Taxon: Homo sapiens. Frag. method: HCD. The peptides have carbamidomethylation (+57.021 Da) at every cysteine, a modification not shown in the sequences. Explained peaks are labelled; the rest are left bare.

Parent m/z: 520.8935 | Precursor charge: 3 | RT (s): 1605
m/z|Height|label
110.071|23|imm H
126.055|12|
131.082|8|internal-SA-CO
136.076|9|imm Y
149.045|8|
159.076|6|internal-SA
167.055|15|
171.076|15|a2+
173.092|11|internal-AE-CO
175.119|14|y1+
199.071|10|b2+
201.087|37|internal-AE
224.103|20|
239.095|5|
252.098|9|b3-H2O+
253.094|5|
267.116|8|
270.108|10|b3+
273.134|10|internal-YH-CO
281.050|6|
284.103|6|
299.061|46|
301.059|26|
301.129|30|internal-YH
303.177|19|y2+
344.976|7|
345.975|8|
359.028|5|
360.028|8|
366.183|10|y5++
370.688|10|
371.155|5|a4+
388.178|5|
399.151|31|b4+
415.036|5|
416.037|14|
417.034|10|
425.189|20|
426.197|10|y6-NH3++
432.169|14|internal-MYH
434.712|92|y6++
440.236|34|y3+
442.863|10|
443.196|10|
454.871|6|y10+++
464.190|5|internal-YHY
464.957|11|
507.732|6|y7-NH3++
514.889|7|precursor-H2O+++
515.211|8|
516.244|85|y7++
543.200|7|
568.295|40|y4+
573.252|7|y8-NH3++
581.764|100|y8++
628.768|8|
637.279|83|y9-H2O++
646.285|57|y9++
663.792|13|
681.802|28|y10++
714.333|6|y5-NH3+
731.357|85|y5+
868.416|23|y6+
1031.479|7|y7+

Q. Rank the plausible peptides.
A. (-17.03)-QSAEMYHYQHQR
Conf.: 0.99
Next best: nothing close